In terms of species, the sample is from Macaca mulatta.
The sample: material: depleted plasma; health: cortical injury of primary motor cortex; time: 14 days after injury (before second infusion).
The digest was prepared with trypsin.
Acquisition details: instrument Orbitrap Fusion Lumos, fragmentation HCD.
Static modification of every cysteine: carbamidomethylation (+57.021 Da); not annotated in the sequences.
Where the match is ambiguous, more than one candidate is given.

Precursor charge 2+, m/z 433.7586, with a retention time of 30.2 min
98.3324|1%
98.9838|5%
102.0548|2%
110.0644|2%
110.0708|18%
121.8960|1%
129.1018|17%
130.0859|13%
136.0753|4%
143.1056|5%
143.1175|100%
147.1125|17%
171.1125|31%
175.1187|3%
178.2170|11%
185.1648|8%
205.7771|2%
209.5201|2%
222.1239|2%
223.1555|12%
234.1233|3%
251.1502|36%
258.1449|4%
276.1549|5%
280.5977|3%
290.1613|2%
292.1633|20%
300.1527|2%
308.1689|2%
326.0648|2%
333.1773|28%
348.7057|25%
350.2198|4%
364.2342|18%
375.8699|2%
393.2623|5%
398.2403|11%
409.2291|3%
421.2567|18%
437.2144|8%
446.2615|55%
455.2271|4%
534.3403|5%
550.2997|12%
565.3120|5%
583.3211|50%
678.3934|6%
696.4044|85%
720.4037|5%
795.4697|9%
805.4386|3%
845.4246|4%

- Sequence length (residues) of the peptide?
  Residue count: 8.

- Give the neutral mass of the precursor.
  M = (m/z − 1.00728) × 2 = 865.503 Da.

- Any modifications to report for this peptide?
  No reportable modification.

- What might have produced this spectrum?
    AVLHIGEK (prob. 99%)

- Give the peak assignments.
  102.0548 imm(E), 110.0708 imm(H), 129.1018 y1-H2O, 130.0859 y1-NH3, 143.1175 a2, 147.1125 y1, 171.1125 b2, 223.1555 int. LH-CO, 251.1502 int. LH, 258.1449 y2-H2O, 276.1549 y2, 292.1633 y5 2+, 333.1773 y3, 348.7057 y6 2+, 350.2198 int. VLH, 364.2342 int. LHI, 393.2623 a4, 398.2403 y7 2+, 421.2567 b4, 437.2144 int. HIGE, 446.2615 y4, 534.3403 b5, 565.3120 y5-H2O, 583.3211 y5, 678.3934 y6-H2O, 696.4044 y6, 720.4037 b7, 795.4697 y7

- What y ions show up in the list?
  y1, y2, y3, y4, y5, y6 and y7.

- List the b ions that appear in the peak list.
  b2, b4, b5 and b7.

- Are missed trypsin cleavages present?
  There are none.

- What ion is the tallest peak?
  Peak m/z 143.1175 -> a2: the first 2 residues (AV), charge 1+, minus CO.